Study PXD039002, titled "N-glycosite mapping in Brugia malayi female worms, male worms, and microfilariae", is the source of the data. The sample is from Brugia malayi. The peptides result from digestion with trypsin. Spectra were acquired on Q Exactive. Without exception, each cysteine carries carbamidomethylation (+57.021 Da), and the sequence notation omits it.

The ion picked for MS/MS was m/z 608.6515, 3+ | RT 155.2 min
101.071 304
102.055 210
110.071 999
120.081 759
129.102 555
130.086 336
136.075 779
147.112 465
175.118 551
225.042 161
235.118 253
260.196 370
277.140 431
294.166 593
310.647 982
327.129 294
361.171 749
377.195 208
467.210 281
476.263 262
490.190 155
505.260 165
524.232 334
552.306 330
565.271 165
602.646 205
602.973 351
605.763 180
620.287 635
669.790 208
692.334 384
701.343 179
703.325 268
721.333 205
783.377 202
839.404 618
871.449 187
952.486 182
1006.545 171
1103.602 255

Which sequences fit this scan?
1) HRPNDTPDNYQLLLK (secure, 99%)

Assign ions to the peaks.
Q immonium 101.071 | H immonium 110.071 | y_1-H2O 129.102 | y_1-NH3 130.086 | Y immonium 136.075 | y_1 147.112 | y_2 260.196 | b_2-NH3 277.140 | b_2 294.166 | b_5++ 310.647 | int PND 327.129 | b_6++ 361.171 | b_8++ 467.210 | int PDNY 490.190 | b_4 505.260 | b_9++ 524.232 | y_9++ 552.306 | parent-H2O+++ 602.646 | parent-NH3+++ 602.973 | b_10++ 605.763 | b_5 620.287 | b_11++ 669.790 | b_6-H2O 703.325 | b_6 721.333 | y_8 1006.545 | y_9 1103.602

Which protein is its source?
Bm9132 (bma-exc-15, A0A0J9Y988), residues 162 to 176 (not unique: other genes encoding it, 1).

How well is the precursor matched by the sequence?
The calculated m/z equals 608.6515; accordingly, the error equals 0.0 ppm.

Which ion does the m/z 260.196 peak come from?
What appears at m/z 260.196 is y_2, namely the last 2 residues (LK), charge 1+.